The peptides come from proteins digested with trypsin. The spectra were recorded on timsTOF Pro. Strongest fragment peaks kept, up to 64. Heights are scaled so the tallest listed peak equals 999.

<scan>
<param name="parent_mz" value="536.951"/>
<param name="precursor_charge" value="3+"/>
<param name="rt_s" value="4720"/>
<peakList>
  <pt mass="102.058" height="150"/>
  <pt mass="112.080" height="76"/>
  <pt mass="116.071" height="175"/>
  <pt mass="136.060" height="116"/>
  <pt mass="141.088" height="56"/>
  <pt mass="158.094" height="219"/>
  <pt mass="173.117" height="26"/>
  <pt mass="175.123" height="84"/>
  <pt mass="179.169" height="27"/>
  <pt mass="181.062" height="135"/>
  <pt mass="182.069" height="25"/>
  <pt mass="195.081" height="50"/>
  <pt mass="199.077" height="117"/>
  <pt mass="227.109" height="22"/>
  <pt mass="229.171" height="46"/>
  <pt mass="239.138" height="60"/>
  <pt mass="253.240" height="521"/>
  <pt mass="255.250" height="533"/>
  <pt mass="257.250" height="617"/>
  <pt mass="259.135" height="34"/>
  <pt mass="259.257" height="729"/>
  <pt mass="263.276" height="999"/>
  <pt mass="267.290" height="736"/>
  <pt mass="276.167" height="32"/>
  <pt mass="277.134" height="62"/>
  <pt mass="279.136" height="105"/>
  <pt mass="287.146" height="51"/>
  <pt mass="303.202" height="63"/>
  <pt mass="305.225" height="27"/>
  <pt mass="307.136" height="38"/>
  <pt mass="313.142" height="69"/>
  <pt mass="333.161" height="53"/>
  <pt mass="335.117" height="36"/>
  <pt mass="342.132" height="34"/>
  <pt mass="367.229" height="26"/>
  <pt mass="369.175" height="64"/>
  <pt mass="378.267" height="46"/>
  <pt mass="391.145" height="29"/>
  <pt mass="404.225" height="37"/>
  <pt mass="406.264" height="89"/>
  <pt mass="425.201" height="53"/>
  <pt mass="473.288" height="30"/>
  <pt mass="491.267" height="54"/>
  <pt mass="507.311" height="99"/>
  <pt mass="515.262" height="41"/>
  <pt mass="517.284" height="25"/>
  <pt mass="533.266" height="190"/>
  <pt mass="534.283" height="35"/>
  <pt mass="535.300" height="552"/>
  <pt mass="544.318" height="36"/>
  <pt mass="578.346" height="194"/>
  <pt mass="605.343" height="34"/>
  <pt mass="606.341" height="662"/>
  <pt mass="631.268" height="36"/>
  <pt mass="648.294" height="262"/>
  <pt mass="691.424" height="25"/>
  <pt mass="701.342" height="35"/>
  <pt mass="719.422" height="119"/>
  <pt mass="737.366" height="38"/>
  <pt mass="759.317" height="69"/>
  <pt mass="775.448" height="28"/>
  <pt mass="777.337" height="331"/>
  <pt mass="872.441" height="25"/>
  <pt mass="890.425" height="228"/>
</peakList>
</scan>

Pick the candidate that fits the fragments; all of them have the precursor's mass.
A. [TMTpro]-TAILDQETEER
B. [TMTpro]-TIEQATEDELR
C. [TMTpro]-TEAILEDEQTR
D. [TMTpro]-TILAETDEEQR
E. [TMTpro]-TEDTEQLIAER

Answer: C
Per candidate, the matched b and y ions number 1 for A, 1 for B, 10 for C, 2 for D and 2 for E.

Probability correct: 99%
Peak annotations: 158.094 = y1-NH3 | 259.135 = y2-NH3 | 276.167 = y2 | 378.267 = a1 | 404.225 = y3 | 406.264 = b1 | 507.311 = a2 | 515.262 = y4-H2O | 533.266 = y4 | 535.300 = b2 | 578.346 = a3 | 606.341 = b3 | 631.268 = y5-NH3 | 648.294 = y5 | 719.422 = b4 | 759.317 = y6-H2O | 777.337 = y6 | 890.425 = y7